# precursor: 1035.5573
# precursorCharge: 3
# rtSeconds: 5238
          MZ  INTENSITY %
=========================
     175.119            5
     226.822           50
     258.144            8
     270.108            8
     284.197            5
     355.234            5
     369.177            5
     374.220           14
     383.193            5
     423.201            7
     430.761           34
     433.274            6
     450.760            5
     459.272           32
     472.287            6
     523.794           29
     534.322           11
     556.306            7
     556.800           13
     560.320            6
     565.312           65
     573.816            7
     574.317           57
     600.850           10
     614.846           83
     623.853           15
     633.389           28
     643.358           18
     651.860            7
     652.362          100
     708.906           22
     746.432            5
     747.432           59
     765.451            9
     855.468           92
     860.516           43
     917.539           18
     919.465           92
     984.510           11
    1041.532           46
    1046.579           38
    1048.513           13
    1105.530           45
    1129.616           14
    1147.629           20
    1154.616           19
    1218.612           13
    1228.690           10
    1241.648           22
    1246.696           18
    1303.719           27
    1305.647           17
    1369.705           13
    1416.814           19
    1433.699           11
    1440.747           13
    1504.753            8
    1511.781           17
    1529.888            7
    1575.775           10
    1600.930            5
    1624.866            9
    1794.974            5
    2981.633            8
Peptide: (+304.21)-GATVNLGETVGIIAAQSIGEPGTQLTM(+15.99)R
Reliability: 0.99
Alternatives: nothing close
Mods: a TMTpro tag on the N-terminus and oxidation on M27 | Theoretical neutral mass: 3103.6508 Da | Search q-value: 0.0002 | Taxon: Bdellovibrio bacteriovorus
Assigned peaks: y(1) 175.12, y(3) 423.20, y(8) 919.47, y(9) 1048.51, y(10) 1105.53, y(11) 1218.61, y(12) 1305.65, y(13) 1433.70, y(14) 1504.75, y(15) 1575.78, b(2) 433.27, b(3) 534.32, b(4) 633.39, b(5) 747.43, b(6) 860.52, b(7) 917.54, b(8) 1046.58, b(9) 1147.63, b(10) 1246.70, b(11) 1303.72, b(12) 1416.81, b(13) 1529.89, b(14) 1600.93, y(4)-CH4SO 472.29, y(8)-CH4SO 855.47, y(9)-CH4SO 984.51, y(10)-CH4SO 1041.53, y(11)-CH4SO 1154.62, y(12)-CH4SO 1241.65, y(13)-CH4SO 1369.71, y(14)-CH4SO 1440.75, y(15)-CH4SO 1511.78, y(16)-CH4SO 1624.87, y(18)-CH4SO 1794.97, b(9)-H2O 1129.62, b(10)-H2O 1228.69, TVG internal 258.14, GII internal 284.20, GIIA internal 355.23

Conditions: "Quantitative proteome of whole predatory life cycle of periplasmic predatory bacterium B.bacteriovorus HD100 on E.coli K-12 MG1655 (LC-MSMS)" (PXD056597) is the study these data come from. The sample originates from Bdellovibrio bacteriovorus HD100. Experimental condition: strain: HD100 and K-12 MG1655; material: cell pellet; genotype: wild type; medium: Ca/HEPES buffer. Protein cleavage by trypsin. Spectrometer: Orbitrap Fusion Lumos.